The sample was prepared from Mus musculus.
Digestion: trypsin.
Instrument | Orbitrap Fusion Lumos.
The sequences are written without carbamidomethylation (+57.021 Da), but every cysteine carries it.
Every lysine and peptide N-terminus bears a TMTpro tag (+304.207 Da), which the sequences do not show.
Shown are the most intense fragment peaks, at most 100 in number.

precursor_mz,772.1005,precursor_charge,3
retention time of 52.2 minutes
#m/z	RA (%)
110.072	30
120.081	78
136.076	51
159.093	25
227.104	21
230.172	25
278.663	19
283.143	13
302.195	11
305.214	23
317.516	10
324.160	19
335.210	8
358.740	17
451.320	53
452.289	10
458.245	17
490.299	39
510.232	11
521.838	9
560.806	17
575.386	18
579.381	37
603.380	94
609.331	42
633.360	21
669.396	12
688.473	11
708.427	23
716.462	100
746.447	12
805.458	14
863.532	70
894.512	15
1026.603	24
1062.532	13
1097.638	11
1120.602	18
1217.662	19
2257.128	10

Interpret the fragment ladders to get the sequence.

The precursor, m/z 772.1005 with charge state 3+, has neutral mass 2313.280 Da.

From a start of water plus a proton (19.018), the y ions read from the C-terminal end:
y1 451.320: +432.302 = K(+304.21)
y2 579.381: +128.061 = Q
y3 708.427: +129.046 = E
y4 894.512: +186.085 = W
y6 1120.602: +226.090 = a gap, perhaps E + P
y7 1217.662: +97.060 = P
From the final y ion to the whole peptide (MH+): 1096.62 = a gap, left open

The b series goes from the N-terminus, and its starting value is a proton (1.007):
b2 490.299: +489.292 = a gap, perhaps A + N, or G + Q, after taking off the terminal +304.21
b3 603.380: +113.081 = L/I
b4 716.462: +113.082 = L/I
b5 863.532: +147.070 = F
b6 1026.603: +163.071 = Y
b7 1097.638: +71.035 = A

From these steps alone: [489.292 Da]LLFYAP[226.090 Da]WEQK. Mass does not tell L from I, so L stands for either.

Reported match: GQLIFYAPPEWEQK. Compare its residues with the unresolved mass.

(tmtpro)-GQ accounts for the 489.292 gap (calc. 489.287).
PE accounts for the 226.090 gap (calc. 226.095).
Its calculated mass is 2313.265 Da, and the precursor gives 2313.280.

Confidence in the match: almost certain
Fragment annotation: 451.320 y1 | 579.381 y2 | 708.427 y3 | 894.512 y4 | 1120.602 y6 | 560.806 y6++ | 1217.662 y7 | 609.331 y7++ | 490.299 b2 | 603.380 b3 | 716.462 b4 | 863.532 b5 | 1026.603 b6 | 1097.638 b7 | 575.386 a3 | 688.473 a4 | 227.104 internal PE | 324.160 internal PPE | 120.081 immonium F | 136.076 immonium Y | 159.093 immonium W | 305.214 intact tag